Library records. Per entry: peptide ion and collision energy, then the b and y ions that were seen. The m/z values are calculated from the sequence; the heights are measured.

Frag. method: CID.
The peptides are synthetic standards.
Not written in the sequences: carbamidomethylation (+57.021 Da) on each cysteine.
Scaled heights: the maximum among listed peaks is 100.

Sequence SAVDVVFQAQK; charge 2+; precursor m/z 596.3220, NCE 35
720.40 <100%> y6
621.34 <92%> y5
571.31 <73%> b6
474.27 <69%> y4
472.24 <65%> b5
934.50 <48%> y8
1045.53 <44%> b10
346.21 <39%> y3
517.29 <37%> y9++
718.38 <34%> b7
846.44 <30%> b8
819.47 <24%> y7
917.47 <24%> b9
373.17 <23%> b4
258.14 <17%> b3
275.17 <9%> y2
1033.57 <8%> y9
311.17 <1%> y5++

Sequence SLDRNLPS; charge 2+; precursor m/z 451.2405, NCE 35
699.38 <100%> b6
203.10 <63%> y2
398.72 <31%> b7++
701.36 <16%> y6
201.12 <5%> b2
586.33 <4%> y5
316.19 <3%> y3
350.19 <3%> b6++
407.72 <1%> y7++

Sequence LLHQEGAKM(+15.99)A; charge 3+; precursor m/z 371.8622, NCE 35
365.19 <100%> y3
500.75 <95%> y9++
444.21 <76%> y8++
493.24 <25%> y5
311.17 <19%> b5++
339.68 <12%> b6++
436.22 <11%> y4
364.23 <10%> b3
512.77 <10%> b9++
439.25 <9%> b8++
492.29 <8%> b4
227.18 <7%> b2
246.65 <5%> b4++
237.09 <3%> y2
621.34 <2%> b5
622.29 <2%> y6
750.35 <2%> y7
877.49 <2%> b8
749.39 <1%> b7

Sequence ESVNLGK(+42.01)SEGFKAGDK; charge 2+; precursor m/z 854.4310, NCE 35
1165.58 <100%> y11
938.46 <51%> y9
696.86 <35%> y13++
789.91 <35%> y15++
722.38 <33%> y7
746.39 <32%> y14++
390.20 <21%> y4
1108.56 <19%> y10
639.84 <15%> y12++
1278.67 <15%> y12
1561.75 <15%> b15
518.29 <12%> y5
781.38 <9%> b15++
665.36 <8%> y6
723.86 <8%> b14++
1389.70 <8%> b13
1392.71 <8%> y13
319.16 <7%> y3
770.40 <7%> b7
426.22 <6%> y8++
554.79 <6%> y10++
543.28 <5%> b5
595.79 <5%> b11++
600.30 <5%> b6
1190.57 <5%> b11
986.48 <4%> b9
1318.66 <4%> b12
659.84 <3%> b12++
316.15 <2%> b3
429.22 <2%> b8++
430.19 <2%> b4
469.73 <2%> y9++
522.25 <2%> b10++
583.30 <2%> y11++
695.35 <2%> b13++
1043.50 <2%> b10
1446.72 <2%> b14
1491.78 <1%> y14

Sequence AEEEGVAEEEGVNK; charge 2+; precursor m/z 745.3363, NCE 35
875.41 <100%> y8
804.37 <34%> y7
615.26 <31%> b6
1031.50 <29%> y10
675.33 <22%> y6
645.30 <20%> y12++
1229.52 <17%> b12
686.30 <15%> b7
417.25 <13%> y4
546.29 <12%> y5
1160.54 <12%> y11
815.34 <11%> b8
1073.43 <11%> b10
974.48 <10%> y9
261.16 <9%> y2
944.38 <8%> b9
330.13 <6%> b3
459.17 <6%> b4
1289.59 <5%> y12
516.19 <4%> b5
1343.56 <4%> b13
1130.45 <3%> b11
360.22 <2%> y3
580.78 <1%> y11++
709.82 <1%> y13++

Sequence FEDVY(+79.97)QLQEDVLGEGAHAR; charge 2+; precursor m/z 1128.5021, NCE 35
697.34 <100%> y7
1281.62 <68%> y12
810.42 <66%> y8
909.49 <53%> y9
932.93 <47%> y16++
1153.56 <45%> y11
1024.52 <42%> y10
511.27 <39%> y5
697.85 <36%> y13++
975.39 <33%> b7
1394.70 <33%> y13
883.40 <30%> y15++
990.45 <27%> y17++
1347.51 <20%> b10
1522.76 <20%> y14
1103.44 <18%> b8
1559.67 <18%> b12
1446.58 <16%> b11
1054.97 <15%> y18++
640.32 <12%> y6
862.30 <12%> b6
1232.49 <12%> b9
1041.45 <9%> b18++
383.21 <8%> y3
1745.73 <8%> b14
734.24 <7%> b5
761.88 <7%> y14++
392.15 <6%> b3
1005.93 <6%> b17++
1765.79 <6%> y15
454.25 <5%> y4
455.25 <5%> y9++
491.21 <5%> b4
641.31 <5%> y12++
512.76 <3%> y10++
577.28 <2%> y11++
1616.69 <2%> b13
1802.75 <2%> b15
1873.79 <2%> b16

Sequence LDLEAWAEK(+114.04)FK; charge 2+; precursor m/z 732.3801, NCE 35
922.48 <100%> y6
993.52 <66%> y7
665.36 <55%> y4
618.32 <54%> y9++
536.32 <34%> y3
675.84 <21%> y10++
542.28 <19%> b5
1122.56 <19%> y8
799.40 <15%> b7
471.24 <14%> b4
928.44 <12%> b8
1317.65 <12%> b10
1170.58 <11%> b9
497.26 <10%> y7++
294.18 <9%> y2
342.20 <8%> b3
736.40 <6%> y5
229.12 <4%> b2
561.78 <4%> y8++
1235.64 <4%> y9
368.70 <2%> y5++

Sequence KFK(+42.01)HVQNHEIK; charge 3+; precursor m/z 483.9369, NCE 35
595.81 <100%> b9++
652.35 <80%> b10++
661.35 <69%> y10++
260.20 <59%> y2
587.82 <59%> y9++
434.24 <34%> y7++
583.34 <25%> b4
531.29 <17%> b8++
768.40 <11%> y6
640.34 <10%> y5
147.11 <7%> y1
405.73 <7%> b6++
292.17 <5%> b4++
462.76 <5%> b7++
502.77 <5%> y8++
341.71 <4%> b5++
526.30 <4%> y4
682.40 <4%> b5
384.70 <2%> y6++
867.47 <2%> y7
389.24 <1%> y3
446.28 <1%> b3
810.46 <1%> b6
1004.53 <1%> y8

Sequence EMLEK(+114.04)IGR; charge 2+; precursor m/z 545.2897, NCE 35
232.14 <100%> y2
345.22 <100%> y3
587.36 <88%> y4
415.25 <85%> y6++
716.40 <69%> y5
829.49 <53%> y6
175.12 <31%> y1
261.09 <23%> b2
858.44 <23%> b6
358.71 <17%> y5++
480.77 <17%> y7++
745.35 <16%> b5
503.22 <14%> b4
915.46 <11%> b7
374.17 <8%> b3
294.18 <3%> y4++
458.23 <3%> b7++
373.18 <2%> b5++
960.53 <1%> y7